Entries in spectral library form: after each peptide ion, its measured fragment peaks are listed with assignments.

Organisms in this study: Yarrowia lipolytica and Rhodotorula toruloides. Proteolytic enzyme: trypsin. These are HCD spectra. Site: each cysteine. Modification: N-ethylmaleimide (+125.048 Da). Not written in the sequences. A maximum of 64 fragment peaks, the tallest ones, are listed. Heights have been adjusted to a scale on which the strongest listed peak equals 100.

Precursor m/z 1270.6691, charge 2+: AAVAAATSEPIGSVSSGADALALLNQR
- mz[1768.950] = 100 [y_18]
- mz[1315.698] = 40 [y_13]
- mz[1558.815] = 33 [y_16]
- mz[754.371] = 25 [b_9-H2O]
- mz[178.328] = 24
- mz[714.425] = 23 [y_6]
- mz[417.219] = 20 [y_3]
- mz[455.261] = 17 [b_6]
- mz[530.303] = 16 [y_4]
- mz[898.542] = 16 [y_8]
- mz[384.225] = 16 [b_5]
- mz[985.438] = 16
- mz[643.384] = 15 [y_5]
- mz[178.308] = 14
- mz[772.378] = 14 [b_9]
- mz[1228.640] = 12
- mz[625.329] = 12 [b_8-H2O]
- mz[1261.664] = 12 [precursor-H2O^2]
- mz[313.185] = 12 [b_4]
- mz[556.308] = 11 [b_7]
- mz[607.316] = 11
- mz[1501.816] = 10 [y_15]
- mz[538.298] = 10 [b_7-H2O]
- mz[285.156] = 10
- mz[1013.570] = 10 [y_9]
- mz[1985.046] = 9 [y_20]
- mz[1897.981] = 9 [b_22]
- mz[356.193] = 9 [int LNQ]
- mz[1141.617] = 8 [y_11]
- mz[1414.774] = 8 [y_14]
- mz[655.312] = 8
- mz[827.510] = 8 [y_7]
- mz[984.445] = 7
- mz[884.985] = 7 [y_18^2]
- mz[736.359] = 7
- mz[242.147] = 7 [b_3]
- mz[170.945] = 4
- mz[111.033] = 4
- mz[118.321] = 4
Chance of being right: 0.99

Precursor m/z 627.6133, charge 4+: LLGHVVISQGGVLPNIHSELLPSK
- mz[617.842] = 100 [y_11^2]
- mz[780.939] = 67 [y_15^2]
- mz[674.384] = 45 [y_12^2]
- mz[619.391] = 42 [b_6]
- mz[1234.677] = 36 [y_11]
- mz[331.197] = 34 [y_3]
- mz[732.476] = 30 [b_7]
- mz[534.326] = 24
- mz[752.429] = 22 [y_14^2]
- mz[520.322] = 13 [b_5]
- mz[823.397] = 12
- mz[910.497] = 12 [y_8]
- mz[904.486] = 11
- mz[214.118] = 11 [int GGV]
- mz[836.459] = 11 [y_16-NH3^2]
- mz[557.646] = 10
- mz[801.495] = 10 [b_8-H2O]
- mz[1061.608] = 10 [b_11]
- mz[1230.678] = 9
- mz[609.312] = 9
- mz[367.196] = 9
- mz[819.509] = 9 [b_8]
- mz[332.108] = 8
- mz[773.439] = 8 [y_7]
- mz[506.307] = 8
- mz[216.097] = 8 [int SQ]
- mz[203.065] = 8
- mz[871.518] = 8
- mz[586.984] = 8
- mz[199.179] = 7 [a_2]
- mz[922.467] = 7
- mz[178.313] = 7
- mz[147.112] = 7 [y_1]
- mz[1067.643] = 7
- mz[888.484] = 6 [y_17^2]
- mz[772.448] = 6
- mz[723.917] = 6 [y_13^2]
- mz[261.122] = 6
- mz[296.200] = 6
- mz[197.127] = 6
- mz[861.961] = 6
- mz[120.080] = 6
- mz[333.191] = 5
- mz[816.474] = 5
- mz[1051.505] = 5
- mz[352.743] = 5
- mz[212.102] = 5 [int PN]
- mz[1023.582] = 5 [y_9]
- mz[706.420] = 5
- mz[474.288] = 5 [b_9^2]
- mz[535.764] = 5
- mz[708.368] = 5
- mz[409.767] = 5
- mz[129.101] = 5 [y_1-H2O]
- mz[169.132] = 5
- mz[1160.677] = 5 [b_12]
- mz[183.148] = 5
- mz[1045.568] = 4
- mz[297.154] = 4
- mz[608.834] = 4 [y_11-H2O^2]
- mz[234.145] = 4 [y_2]
- mz[444.280] = 4 [y_4]
- mz[233.127] = 4
- mz[591.394] = 4 [a_6]
Chance of being right: 0.99

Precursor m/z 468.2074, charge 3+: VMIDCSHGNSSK
- mz[586.755] = 100 [y_10^2]
- mz[530.213] = 49 [y_9^2]
- mz[203.121] = 48 [a_2]
- mz[652.275] = 46 [y_11^2]
- mz[1059.414] = 44 [y_9]
- mz[155.118] = 42
- mz[472.699] = 23 [y_8^2]
- mz[217.137] = 21 [int MI-CO]
- mz[944.388] = 19 [y_8]
- mz[492.242] = 13 [y_5]
- mz[629.301] = 11 [y_6]
- mz[231.116] = 11 [b_2]
- mz[716.333] = 10 [y_7]
- mz[577.748] = 8 [y_10-H2O^2]
- mz[245.132] = 6 [int MI]
- mz[229.119] = 5 [int ID]
- mz[129.102] = 5 [y_1-H2O]
- mz[147.113] = 4 [y_1]
- mz[521.207] = 4 [y_9-H2O^2]
- mz[1041.403] = 4 [y_9-H2O]
- mz[201.123] = 4 [int ID-CO]
- mz[172.115] = 4
- mz[110.071] = 4 [imm(H)]
- mz[578.242] = 3 [y_10-NH3^2]
- mz[234.145] = 3 [y_2]
- mz[1042.390] = 3 [y_9-NH3]
- mz[1172.494] = 3 [y_10]
- mz[130.086] = 3 [y_1-NH3]
- mz[315.155] = 3 [y_6^2]
- mz[201.069] = 3
- mz[183.113] = 3
- mz[358.670] = 2 [y_7^2]
- mz[360.159] = 2 [int MID]
- mz[707.383] = 2
- mz[681.270] = 2
- mz[643.269] = 2 [y_11-H2O^2]
- mz[110.096] = 2
- mz[316.097] = 2 [int CS]
- mz[1008.384] = 2
- mz[1026.384] = 2
- mz[321.177] = 2 [y_3]
- mz[214.090] = 2
- mz[926.377] = 2 [y_8-H2O]
- mz[457.180] = 2
- mz[521.702] = 2 [y_9-NH3^2]
- mz[452.206] = 2
- mz[739.245] = 2
- mz[939.366] = 2
- mz[459.251] = 1
- mz[535.204] = 1
- mz[175.119] = 1
- mz[826.271] = 1
- mz[117.710] = 1
- mz[698.324] = 1 [y_7-H2O]
- mz[200.139] = 1
- mz[136.076] = 1
- mz[187.108] = 1
- mz[216.135] = 1 [y_2-H2O]
- mz[895.296] = 1
- mz[611.291] = 1 [y_6-H2O]
- mz[852.331] = 1
- mz[927.359] = 1 [y_8-NH3]
- mz[913.306] = 1
- mz[990.366] = 1
Chance of being right: 0.99